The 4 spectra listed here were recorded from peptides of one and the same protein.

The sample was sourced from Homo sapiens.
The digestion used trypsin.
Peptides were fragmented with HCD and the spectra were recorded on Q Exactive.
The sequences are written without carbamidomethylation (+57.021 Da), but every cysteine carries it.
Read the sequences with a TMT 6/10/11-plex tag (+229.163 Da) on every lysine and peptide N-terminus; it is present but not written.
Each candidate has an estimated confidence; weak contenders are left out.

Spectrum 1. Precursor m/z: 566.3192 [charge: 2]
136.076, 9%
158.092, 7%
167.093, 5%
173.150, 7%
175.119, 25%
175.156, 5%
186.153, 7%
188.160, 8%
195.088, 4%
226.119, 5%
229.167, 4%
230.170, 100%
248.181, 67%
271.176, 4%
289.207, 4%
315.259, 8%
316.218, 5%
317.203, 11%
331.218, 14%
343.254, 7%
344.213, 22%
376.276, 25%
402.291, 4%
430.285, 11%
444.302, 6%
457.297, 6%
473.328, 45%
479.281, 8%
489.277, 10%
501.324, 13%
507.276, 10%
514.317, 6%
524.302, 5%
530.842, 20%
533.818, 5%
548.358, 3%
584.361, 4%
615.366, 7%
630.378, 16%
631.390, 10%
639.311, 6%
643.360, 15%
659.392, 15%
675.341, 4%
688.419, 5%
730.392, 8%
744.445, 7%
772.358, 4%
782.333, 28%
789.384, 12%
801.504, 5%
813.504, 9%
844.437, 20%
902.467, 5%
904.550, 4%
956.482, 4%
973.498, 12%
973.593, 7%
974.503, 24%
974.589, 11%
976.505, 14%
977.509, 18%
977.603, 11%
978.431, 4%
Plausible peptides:
- LNGESNLR 0.99
Explained peaks:
136.076, 9% ?
158.092, 7% y1-NH3
167.093, 5% ?
173.150, 7% ?
175.119, 25% y1
175.156, 5% ?
186.153, 7% ?
188.160, 8% ?
195.088, 4% ?
226.119, 5% ?
229.167, 4% ?
230.170, 100% tag ion
248.181, 67% ?
271.176, 4% y2-NH3
289.207, 4% ?
315.259, 8% a1
316.218, 5% ?
317.203, 11% ?
331.218, 14% ?
343.254, 7% b1
344.213, 22% ?
376.276, 25% ?
402.291, 4% ?
430.285, 11% ?
444.302, 6% ?
457.297, 6% b2
473.328, 45% ?
479.281, 8% ?
489.277, 10% y4
501.324, 13% ?
507.276, 10% ?
514.317, 6% b3
524.302, 5% ?
530.842, 20% ?
533.818, 5% ?
548.358, 3% ?
584.361, 4% ?
615.366, 7% a4
630.378, 16% ?
631.390, 10% ?
639.311, 6% ?
643.360, 15% b4
659.392, 15% ?
675.341, 4% y6
688.419, 5% ?
730.392, 8% b5
744.445, 7% ?
772.358, 4% y7-NH3
782.333, 28% ?
789.384, 12% y7
801.504, 5% ?
813.504, 9% ?
844.437, 20% b6
902.467, 5% ?
904.550, 4% ?
956.482, 4% ?
973.498, 12% ?
973.593, 7% ?
974.503, 24% ?
974.589, 11% ?
976.505, 14% ?
977.509, 18% ?
977.603, 11% ?
978.431, 4% ?

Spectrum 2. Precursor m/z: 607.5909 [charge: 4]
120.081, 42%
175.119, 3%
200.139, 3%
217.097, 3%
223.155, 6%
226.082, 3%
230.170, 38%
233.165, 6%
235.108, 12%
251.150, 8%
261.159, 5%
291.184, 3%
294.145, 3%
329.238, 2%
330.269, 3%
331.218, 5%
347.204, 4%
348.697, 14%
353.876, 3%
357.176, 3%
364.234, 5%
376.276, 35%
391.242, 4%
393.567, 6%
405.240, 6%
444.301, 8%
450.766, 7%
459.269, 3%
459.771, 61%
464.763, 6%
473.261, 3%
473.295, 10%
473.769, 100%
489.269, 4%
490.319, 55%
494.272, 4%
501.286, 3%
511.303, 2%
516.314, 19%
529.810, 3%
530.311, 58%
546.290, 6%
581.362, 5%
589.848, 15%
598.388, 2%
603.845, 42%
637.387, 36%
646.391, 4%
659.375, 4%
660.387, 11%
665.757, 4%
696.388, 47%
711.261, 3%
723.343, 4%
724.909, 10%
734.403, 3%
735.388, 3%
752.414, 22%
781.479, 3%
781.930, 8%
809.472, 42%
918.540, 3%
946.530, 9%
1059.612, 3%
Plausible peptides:
- TIHDLHLFIENIDFNK 0.99
Explained peaks:
120.081, 42% F immonium
175.119, 3% ?
200.139, 3% ?
217.097, 3% ?
223.155, 6% int(IH-CO)
226.082, 3% ?
230.170, 38% tag ion
233.165, 6% int(LF-CO)
235.108, 12% ?
251.150, 8% int(IH)
261.159, 5% int(LF)
291.184, 3% b3^2
294.145, 3% ?
329.238, 2% ?
330.269, 3% ?
331.218, 5% b1
347.204, 4% ?
348.697, 14% b4^2
353.876, 3% b7^3
357.176, 3% int(IEN)
364.234, 5% int(LHL)
376.276, 35% y1
391.242, 4% ?
393.567, 6% ?
405.240, 6% b5^2
444.301, 8% b2
450.766, 7% ?
459.269, 3% ?
459.771, 61% ?
464.763, 6% b6-H2O^2
473.261, 3% ?
473.295, 10% y2-NH3
473.769, 100% b6^2
489.269, 4% ?
490.319, 55% y2
494.272, 4% ?
501.286, 3% ?
511.303, 2% int(LHLF)
516.314, 19% ?
529.810, 3% ?
530.311, 58% b7^2
546.290, 6% ?
581.362, 5% b3
589.848, 15% ?
598.388, 2% ?
603.845, 42% b8^2
637.387, 36% y3
646.391, 4% ?
659.375, 4% ?
660.387, 11% b9^2
665.757, 4% ?
696.388, 47% b4
711.261, 3% ?
723.343, 4% ?
724.909, 10% b10^2
734.403, 3% y4-H2O
735.388, 3% y4-NH3
752.414, 22% y4
781.479, 3% a5
781.930, 8% b11^2
809.472, 42% b5
918.540, 3% a6
946.530, 9% b6
1059.612, 3% b7

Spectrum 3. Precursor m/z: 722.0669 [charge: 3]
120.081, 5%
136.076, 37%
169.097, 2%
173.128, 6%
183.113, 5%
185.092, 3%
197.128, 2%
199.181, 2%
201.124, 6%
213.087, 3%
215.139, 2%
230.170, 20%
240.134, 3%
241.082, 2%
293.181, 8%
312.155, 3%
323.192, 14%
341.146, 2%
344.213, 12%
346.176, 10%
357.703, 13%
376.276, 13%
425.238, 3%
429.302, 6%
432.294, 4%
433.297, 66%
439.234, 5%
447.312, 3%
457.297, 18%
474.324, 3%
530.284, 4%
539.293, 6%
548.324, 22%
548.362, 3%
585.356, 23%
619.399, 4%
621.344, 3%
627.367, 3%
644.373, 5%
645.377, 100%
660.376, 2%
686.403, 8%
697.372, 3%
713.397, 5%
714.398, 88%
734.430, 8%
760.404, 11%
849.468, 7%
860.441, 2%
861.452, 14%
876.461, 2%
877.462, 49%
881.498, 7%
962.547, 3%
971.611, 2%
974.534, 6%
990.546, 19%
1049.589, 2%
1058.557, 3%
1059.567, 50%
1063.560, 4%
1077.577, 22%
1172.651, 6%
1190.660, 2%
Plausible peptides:
- NIQEYLSILTDPDGK 0.99
Explained peaks:
120.081, 5% ?
136.076, 37% Y immonium
169.097, 2% ?
173.128, 6% int(LS-CO)
183.113, 5% int(LS-H2O)
185.092, 3% int(DP-CO)
197.128, 2% int(LT-H2O)
199.181, 2% ?
201.124, 6% int(LS)
213.087, 3% int(DP)
215.139, 2% int(LT)
230.170, 20% tag ion
240.134, 3% ?
241.082, 2% ?
293.181, 8% ?
312.155, 3% ?
323.192, 14% y4^2
341.146, 2% ?
344.213, 12% b1
346.176, 10% ?
357.703, 13% ?
376.276, 13% y1
425.238, 3% ?
429.302, 6% a2
432.294, 4% ?
433.297, 66% y2
439.234, 5% ?
447.312, 3% ?
457.297, 18% b2
474.324, 3% ?
530.284, 4% ?
539.293, 6% ?
548.324, 22% y3
548.362, 3% ?
585.356, 23% b3
619.399, 4% ?
621.344, 3% ?
627.367, 3% y4-H2O
644.373, 5% y10^2
645.377, 100% y4
660.376, 2% ?
686.403, 8% a4
697.372, 3% b4-NH3
713.397, 5% ?
714.398, 88% b4
734.430, 8% ?
760.404, 11% y5
849.468, 7% a5
860.441, 2% b5-NH3
861.452, 14% y6
876.461, 2% ?
877.462, 49% b5
881.498, 7% ?
962.547, 3% a6
971.611, 2% ?
974.534, 6% y7
990.546, 19% b6
1049.589, 2% a7
1058.557, 3% ?
1059.567, 50% b7-H2O
1063.560, 4% ?
1077.577, 22% b7
1172.651, 6% b8-H2O
1190.660, 2% b8

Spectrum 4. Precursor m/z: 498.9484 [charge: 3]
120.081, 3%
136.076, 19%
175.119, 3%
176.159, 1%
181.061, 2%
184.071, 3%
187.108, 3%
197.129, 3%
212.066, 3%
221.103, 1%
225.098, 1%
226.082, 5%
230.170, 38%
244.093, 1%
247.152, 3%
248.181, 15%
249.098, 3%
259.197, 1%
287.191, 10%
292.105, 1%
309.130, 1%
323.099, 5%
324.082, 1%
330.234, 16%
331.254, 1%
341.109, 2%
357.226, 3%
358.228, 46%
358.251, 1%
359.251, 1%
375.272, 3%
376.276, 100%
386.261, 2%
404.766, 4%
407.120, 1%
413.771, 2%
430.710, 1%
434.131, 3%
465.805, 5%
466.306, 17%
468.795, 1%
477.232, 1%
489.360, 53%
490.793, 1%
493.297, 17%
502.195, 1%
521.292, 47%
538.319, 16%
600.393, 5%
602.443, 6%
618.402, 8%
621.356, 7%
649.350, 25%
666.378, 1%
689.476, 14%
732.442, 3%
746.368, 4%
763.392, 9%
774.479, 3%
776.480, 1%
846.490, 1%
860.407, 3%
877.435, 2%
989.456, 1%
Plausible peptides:
- GAYQNNEIK 0.99
Explained peaks:
120.081, 3% ?
136.076, 19% Y immonium
175.119, 3% ?
176.159, 1% ?
181.061, 2% ?
184.071, 3% ?
187.108, 3% ?
197.129, 3% ?
212.066, 3% ?
221.103, 1% ?
225.098, 1% ?
226.082, 5% int(NE-H2O)
230.170, 38% tag ion
244.093, 1% int(NE)
247.152, 3% ?
248.181, 15% ?
249.098, 3% ?
259.197, 1% a1
287.191, 10% b1
292.105, 1% ?
309.130, 1% ?
323.099, 5% ?
324.082, 1% ?
330.234, 16% a2
331.254, 1% ?
341.109, 2% ?
357.226, 3% ?
358.228, 46% b2
358.251, 1% ?
359.251, 1% y1-NH3
375.272, 3% ?
376.276, 100% y1
386.261, 2% ?
404.766, 4% ?
407.120, 1% ?
413.771, 2% ?
430.710, 1% ?
434.131, 3% ?
465.805, 5% ?
466.306, 17% ?
468.795, 1% ?
477.232, 1% ?
489.360, 53% y2
490.793, 1% ?
493.297, 17% a3
502.195, 1% ?
521.292, 47% b3
538.319, 16% ?
600.393, 5% y3-H2O
602.443, 6% ?
618.402, 8% y3
621.356, 7% a4
649.350, 25% b4
666.378, 1% ?
689.476, 14% ?
732.442, 3% y4
746.368, 4% b5-NH3
763.392, 9% b5
774.479, 3% ?
776.480, 1% ?
846.490, 1% y5
860.407, 3% b6-NH3
877.435, 2% b6
989.456, 1% b7-NH3

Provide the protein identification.
Apolipoprotein B-100 (APOB, P04114).